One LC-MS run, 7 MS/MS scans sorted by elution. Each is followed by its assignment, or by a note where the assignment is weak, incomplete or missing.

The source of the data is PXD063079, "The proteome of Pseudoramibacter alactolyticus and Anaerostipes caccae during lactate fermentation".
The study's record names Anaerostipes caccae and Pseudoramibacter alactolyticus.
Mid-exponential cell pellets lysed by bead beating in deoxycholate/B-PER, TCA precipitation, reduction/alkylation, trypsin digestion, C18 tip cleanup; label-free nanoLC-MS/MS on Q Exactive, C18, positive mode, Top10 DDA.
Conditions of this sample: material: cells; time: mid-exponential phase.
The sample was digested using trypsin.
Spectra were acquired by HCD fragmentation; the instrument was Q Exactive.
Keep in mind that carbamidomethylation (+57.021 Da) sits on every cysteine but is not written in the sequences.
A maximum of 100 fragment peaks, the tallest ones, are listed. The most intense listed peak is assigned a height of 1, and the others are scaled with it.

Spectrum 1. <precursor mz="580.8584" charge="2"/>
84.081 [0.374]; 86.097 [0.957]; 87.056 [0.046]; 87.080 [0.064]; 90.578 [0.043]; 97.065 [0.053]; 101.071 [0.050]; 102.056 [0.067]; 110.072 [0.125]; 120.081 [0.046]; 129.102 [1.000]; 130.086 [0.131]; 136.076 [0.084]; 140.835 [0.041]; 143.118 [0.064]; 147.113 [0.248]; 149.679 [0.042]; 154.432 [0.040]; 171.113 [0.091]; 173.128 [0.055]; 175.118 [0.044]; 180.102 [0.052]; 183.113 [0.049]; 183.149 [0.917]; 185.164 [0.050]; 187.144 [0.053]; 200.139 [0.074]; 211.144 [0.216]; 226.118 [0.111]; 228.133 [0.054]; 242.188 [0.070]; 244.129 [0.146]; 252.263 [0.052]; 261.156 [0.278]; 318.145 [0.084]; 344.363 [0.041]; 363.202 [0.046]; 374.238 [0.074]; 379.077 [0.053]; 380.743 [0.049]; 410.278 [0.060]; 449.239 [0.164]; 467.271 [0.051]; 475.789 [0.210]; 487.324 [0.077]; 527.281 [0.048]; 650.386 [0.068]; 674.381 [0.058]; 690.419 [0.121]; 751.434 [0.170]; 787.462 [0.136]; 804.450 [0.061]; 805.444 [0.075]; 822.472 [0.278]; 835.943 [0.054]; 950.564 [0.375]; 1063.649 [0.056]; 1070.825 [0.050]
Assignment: PIKATYLINK 99%
PTMs: none; Molecular formula: C55H93N13O14; Calculated monoisotopic mass: 1159.6965 Da; Organism: Anaerostipes caccae; Neutral mass: 1159.702 Da; Peptide ends: one end was not made by the enzyme
Matched peaks: 129.102 y1-H2O, 86.097 immonium L/I, 183.149 a2, 950.564 y8, 84.081 immonium K-NH3, 261.156 y2, 822.472 y7, 147.113 y1, 211.144 b2, 475.789 y8²⁺, 751.434 y6, 449.239 int(ATYL), 244.129 y2-NH3, 787.462 b7, 130.086 y1-NH3, 136.076 immonium Y, 487.324 y4, 805.444 y7-NH3, 374.238 y3, 200.139 int(KA), 242.188 int(IK), 650.386 y5, 804.450 y7-H2O, 410.278 b4, 674.381 b6, 1063.649 y9, 228.133 int(IN), 467.271 y8-NH3²⁺, 87.056 immonium N

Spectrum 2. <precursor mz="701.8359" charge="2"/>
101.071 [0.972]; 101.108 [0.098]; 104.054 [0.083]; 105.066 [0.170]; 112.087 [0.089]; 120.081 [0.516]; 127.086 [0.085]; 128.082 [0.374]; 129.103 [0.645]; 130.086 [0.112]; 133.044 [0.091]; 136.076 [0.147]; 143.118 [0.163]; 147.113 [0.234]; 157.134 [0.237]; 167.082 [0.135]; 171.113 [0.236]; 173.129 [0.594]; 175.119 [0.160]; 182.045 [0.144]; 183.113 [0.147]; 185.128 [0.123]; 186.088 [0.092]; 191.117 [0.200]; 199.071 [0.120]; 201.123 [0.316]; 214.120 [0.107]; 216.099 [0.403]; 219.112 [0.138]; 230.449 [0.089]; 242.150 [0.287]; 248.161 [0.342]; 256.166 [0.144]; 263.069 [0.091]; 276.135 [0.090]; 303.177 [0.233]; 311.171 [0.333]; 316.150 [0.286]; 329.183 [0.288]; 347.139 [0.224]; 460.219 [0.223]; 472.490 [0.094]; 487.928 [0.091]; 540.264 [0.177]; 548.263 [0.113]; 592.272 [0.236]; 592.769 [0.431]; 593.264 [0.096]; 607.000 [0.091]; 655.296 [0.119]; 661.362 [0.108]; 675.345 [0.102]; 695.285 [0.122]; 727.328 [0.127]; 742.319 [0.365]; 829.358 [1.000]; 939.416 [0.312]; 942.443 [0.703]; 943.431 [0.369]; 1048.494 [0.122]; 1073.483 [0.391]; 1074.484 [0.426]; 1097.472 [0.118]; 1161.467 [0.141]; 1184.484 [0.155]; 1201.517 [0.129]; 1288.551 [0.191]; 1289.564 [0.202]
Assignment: ISQMLSSDYETK picked at isotope +1 99%
PTMs: none; Molecular formula: C59H96N14O23S; Calculated monoisotopic mass: 1400.6493 Da; Organism: Anaerostipes caccae; Neutral mass: 1401.657 Da (M+1 peak)
Matched peaks: 829.358 y7, 101.071 immonium Q, 942.443 y8, 129.103 y1-H2O, 173.129 a2, 592.769 y10-NH3²⁺, 1074.484 y9 iso1, 216.099 int(SQ), 1073.483 y9, 742.319 y6, 248.161 y2, 311.171 b3-H2O, 201.123 b2, 329.183 b3, 592.272 y10-H2O²⁺, 147.113 y1, 347.139 int(SQM), 460.219 b4, 540.264 y4, 136.076 immonium Y, 183.113 b2-H2O, 655.296 y5, 130.086 y1-NH3, 101.108 immonium K, 104.054 immonium M

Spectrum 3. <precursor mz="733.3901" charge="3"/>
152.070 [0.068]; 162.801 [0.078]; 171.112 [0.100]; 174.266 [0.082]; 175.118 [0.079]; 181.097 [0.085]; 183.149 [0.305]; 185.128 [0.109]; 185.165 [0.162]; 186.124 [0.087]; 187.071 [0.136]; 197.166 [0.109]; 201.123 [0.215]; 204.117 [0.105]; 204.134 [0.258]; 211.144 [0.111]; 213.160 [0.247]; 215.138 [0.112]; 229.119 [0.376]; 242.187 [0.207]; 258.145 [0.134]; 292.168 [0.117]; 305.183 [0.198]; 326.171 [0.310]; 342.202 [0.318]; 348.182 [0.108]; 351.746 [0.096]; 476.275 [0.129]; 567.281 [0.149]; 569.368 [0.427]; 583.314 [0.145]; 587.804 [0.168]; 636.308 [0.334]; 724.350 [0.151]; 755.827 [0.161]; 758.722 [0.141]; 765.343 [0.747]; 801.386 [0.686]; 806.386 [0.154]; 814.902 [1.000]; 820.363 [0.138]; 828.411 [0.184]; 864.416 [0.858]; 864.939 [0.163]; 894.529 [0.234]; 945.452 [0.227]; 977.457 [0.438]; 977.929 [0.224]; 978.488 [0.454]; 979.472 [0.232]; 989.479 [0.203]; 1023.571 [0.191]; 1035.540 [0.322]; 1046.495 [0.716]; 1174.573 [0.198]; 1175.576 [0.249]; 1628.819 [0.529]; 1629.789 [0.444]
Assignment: KLVEVPIDEKGSTPHDFTGK picked at isotope +1 99%
PTMs: none; Molecular formula: C98H157N25O32; Calculated monoisotopic mass: 2196.1426 Da; Organism: Anaerostipes caccae; Neutral mass: 2197.148 Da (M+1 peak)
Matched peaks: 814.902 y15²⁺, 1046.495 y10, 801.386 y7, 1628.819 y15, 978.488 y18²⁺, 569.368 b5, 229.119 int(VE), 342.202 int(LVE), 326.171 int(EVP), 183.149 int(PI-CO), 204.134 y2, 1175.576 y11 iso1, 213.160 int(LV), 894.529 b8, 201.123 int(VE-CO), 242.187 b2, 989.479 y9, 305.183 y3, 1174.573 y11, 1023.571 b9, 587.804 y11²⁺, 864.939 b16-NH3²⁺, 185.165 int(LV-CO), 806.386 y15-NH3²⁺, 567.281 y5, 583.314 int(PIDEK), 258.145 int(EK), 211.144 int(PI), 186.124 y2-H2O

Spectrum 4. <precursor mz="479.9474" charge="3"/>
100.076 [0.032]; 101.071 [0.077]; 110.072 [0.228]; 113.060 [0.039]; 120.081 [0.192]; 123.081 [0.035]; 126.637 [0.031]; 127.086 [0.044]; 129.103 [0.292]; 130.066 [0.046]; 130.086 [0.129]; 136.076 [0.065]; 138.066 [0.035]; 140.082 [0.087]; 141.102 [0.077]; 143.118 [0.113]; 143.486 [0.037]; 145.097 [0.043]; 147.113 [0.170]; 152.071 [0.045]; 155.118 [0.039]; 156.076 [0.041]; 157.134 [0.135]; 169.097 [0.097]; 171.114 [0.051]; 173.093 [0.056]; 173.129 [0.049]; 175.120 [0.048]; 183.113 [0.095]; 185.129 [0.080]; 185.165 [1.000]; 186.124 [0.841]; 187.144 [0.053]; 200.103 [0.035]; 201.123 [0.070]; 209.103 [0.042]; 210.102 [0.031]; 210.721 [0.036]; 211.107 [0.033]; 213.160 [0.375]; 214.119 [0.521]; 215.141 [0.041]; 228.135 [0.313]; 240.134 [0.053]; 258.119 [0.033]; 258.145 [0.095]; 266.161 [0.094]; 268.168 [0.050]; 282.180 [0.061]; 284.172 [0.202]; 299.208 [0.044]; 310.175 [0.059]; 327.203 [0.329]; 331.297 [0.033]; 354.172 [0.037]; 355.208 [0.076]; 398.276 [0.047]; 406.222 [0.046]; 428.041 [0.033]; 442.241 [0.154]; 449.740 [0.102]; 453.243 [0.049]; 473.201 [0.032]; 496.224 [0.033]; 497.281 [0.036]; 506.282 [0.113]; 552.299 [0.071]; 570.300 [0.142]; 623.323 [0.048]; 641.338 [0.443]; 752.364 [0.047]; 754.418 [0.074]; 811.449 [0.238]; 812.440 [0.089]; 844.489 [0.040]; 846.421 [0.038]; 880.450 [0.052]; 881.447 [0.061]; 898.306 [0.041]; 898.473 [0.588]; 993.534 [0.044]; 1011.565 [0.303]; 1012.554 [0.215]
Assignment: VLNVLSGIAQSAHK picked at isotope +1 99%
PTMs: none; Molecular formula: C63H109N19O19; Calculated monoisotopic mass: 1435.8147 Da; Organism: Anaerostipes caccae; Neutral mass: 1436.820 Da (M+1 peak)
Matched peaks: 185.165 a2, 186.124 int(NV-CO), 898.473 y9, 214.119 int(NV), 641.338 y6, 213.160 b2, 327.203 b3, 228.135 int(LN), 1011.565 y10, 129.103 y1-H2O, 811.449 y8, 110.072 immonium H, 284.172 y2, 147.113 y1, 442.241 y4, 570.300 y5, 157.134 int(IA-CO), 130.086 y1-NH3, 506.282 y10²⁺, 143.118 int(GI-CO), 449.740 y9²⁺, 183.113 int(LS-H2O), 258.145 int(LSG), 266.161 y2-H2O, 185.129 int(IA), 101.071 immonium Q, 355.208 y3, 754.418 y7, 201.123 int(LS), 881.447 y9-NH3, 310.175 b3-NH3, 240.134 int(LSG-H2O), 171.114 int(GI), 173.129 int(LS-CO), 623.323 y6-H2O, 406.222 y8²⁺, 299.208 a3, 209.103 int(AH), 497.281 y10-H2O²⁺, 200.103 int(AQ)

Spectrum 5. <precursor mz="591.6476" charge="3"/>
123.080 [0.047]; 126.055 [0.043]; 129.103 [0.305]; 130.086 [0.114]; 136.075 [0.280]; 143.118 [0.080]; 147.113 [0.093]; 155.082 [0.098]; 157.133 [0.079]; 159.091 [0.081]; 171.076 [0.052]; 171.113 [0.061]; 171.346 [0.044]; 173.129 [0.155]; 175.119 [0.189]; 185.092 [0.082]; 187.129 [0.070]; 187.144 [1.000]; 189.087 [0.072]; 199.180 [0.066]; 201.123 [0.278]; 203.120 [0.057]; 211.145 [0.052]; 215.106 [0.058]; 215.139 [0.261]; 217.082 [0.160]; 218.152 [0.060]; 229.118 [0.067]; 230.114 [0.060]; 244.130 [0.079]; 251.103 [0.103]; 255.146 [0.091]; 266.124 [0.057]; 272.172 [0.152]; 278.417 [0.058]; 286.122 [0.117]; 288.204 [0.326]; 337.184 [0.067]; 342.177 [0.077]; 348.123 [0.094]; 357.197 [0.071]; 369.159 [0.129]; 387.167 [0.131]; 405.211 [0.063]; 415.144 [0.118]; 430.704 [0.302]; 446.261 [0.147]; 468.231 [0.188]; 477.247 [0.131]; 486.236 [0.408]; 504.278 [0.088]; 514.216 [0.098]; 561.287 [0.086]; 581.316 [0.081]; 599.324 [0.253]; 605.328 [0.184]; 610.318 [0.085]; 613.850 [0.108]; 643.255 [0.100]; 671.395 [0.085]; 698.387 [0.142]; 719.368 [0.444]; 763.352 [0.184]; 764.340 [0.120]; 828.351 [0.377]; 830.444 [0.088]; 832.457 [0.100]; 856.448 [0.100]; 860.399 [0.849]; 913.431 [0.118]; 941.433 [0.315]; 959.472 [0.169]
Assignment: TIPGMTVIVPSDDVEAK picked at isotope +1 98%
PTMs: none; Molecular formula: C77H130N18O27S; Calculated monoisotopic mass: 1770.9074 Da; Organism: Anaerostipes caccae; Neutral mass: 1771.921 Da (M+1 peak)
Matched peaks: 187.144 a2, 860.399 y8, 486.236 int(PGMTV), 129.103 y1-H2O, 430.704 y8²⁺, 201.123 y2-NH3, 215.139 b2, 599.324 int(PGMTVI), 763.352 y7, 959.472 y9, 446.261 y4, 387.167 int(PGMT), 415.144 int(PSDD), 286.122 int(PGM), 130.086 y1-NH3, 643.255 int(PSDDVE), 514.216 int(PSDDV), 147.113 y1, 561.287 y5, 218.152 y2

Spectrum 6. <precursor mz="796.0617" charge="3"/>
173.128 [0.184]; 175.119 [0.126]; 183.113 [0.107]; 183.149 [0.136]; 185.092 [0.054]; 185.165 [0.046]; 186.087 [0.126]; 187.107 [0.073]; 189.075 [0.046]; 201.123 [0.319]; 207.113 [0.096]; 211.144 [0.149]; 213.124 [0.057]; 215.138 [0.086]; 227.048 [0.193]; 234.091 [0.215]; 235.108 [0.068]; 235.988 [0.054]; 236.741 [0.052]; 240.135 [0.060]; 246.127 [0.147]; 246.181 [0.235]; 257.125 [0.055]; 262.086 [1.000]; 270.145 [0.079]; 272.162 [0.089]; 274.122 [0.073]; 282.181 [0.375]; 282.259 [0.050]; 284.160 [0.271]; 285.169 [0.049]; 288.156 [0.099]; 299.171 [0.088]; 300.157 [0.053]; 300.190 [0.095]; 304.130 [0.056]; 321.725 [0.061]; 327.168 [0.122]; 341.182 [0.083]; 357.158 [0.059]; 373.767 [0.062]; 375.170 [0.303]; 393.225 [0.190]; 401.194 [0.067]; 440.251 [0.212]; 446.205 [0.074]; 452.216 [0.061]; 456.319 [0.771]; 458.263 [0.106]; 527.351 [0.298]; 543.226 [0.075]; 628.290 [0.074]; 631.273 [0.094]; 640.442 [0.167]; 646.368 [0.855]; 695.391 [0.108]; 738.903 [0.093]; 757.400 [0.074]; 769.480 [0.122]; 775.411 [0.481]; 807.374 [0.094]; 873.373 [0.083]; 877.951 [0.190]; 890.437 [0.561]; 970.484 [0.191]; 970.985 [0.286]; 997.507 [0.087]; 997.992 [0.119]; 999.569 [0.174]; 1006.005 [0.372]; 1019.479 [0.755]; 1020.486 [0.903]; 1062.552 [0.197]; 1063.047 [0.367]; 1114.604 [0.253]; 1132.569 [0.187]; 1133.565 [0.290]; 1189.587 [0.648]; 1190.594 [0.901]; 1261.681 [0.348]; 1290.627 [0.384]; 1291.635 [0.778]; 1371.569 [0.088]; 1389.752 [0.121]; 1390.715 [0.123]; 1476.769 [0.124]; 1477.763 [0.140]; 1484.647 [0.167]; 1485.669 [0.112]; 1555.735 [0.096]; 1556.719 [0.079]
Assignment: TCIANAYDSKFDTEEIAPIVK picked at isotope +1 99%
PTMs: only the fixed ones; Molecular formula: C105H165N25O36S; Calculated monoisotopic mass: 2384.1570 Da; Organism: Anaerostipes caccae; Neutral mass: 2385.163 Da (M+1 peak)
Matched peaks: 262.086 b2, 456.319 y4, 282.181 int(IAP), 1006.005 y18²⁺, 1063.047 y19²⁺ iso1, 1261.681 y11, 375.170 b3, 527.351 y5, 1133.565 y20-H2O²⁺, 970.985 y17²⁺ iso1, 1114.604 y10, 246.181 y2, 234.091 a2, 1062.552 y19²⁺, 970.484 y17²⁺, 877.951 y15²⁺, 999.569 y9, 640.442 y6, 1477.763 y13 iso1, 1476.769 y13, 769.480 y7, 1389.752 y12, 695.391 y12²⁺, 738.903 y13²⁺, 299.171 int(IAN), 997.507 y18-NH3²⁺, 873.373 b15²⁺, 543.226 b5-NH3, 446.205 b4, 357.158 b3-H2O, 257.125 int(ANA)

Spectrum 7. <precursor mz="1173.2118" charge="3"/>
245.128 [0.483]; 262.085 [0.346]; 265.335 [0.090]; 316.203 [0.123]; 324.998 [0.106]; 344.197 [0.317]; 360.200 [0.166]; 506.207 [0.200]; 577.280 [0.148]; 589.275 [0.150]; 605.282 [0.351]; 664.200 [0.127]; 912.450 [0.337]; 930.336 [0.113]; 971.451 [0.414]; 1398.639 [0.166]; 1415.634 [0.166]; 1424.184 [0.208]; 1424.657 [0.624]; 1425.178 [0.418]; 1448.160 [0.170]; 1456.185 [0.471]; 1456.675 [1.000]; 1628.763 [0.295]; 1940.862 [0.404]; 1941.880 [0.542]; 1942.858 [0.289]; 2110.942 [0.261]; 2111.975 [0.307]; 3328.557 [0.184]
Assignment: TCPFVP(ox)GNASGMAVGLPEGQMGNSEVGHLNMGAGR picked at isotope +2 50%; or TCPFVPGNASGM(ox)AVGLPEGQMGNSEVGHLNMGAGR picked at isotope +2 35%
The site of the modification is ambiguous.
Organism: Anaerostipes caccae; Neutral mass: 3516.614 Da (M+2 peak)
Matched peaks (first sequence): 1456.675 b29²⁺ iso1, 1941.880 y19 iso1, 1456.185 b29²⁺, 1940.862 y19, 605.282 b5, 262.085 b2, 912.450 y9, 344.197 int(PFV), 2110.942 y21, 506.207 b4, 1398.639 y14, 360.200 y4, 577.280 a5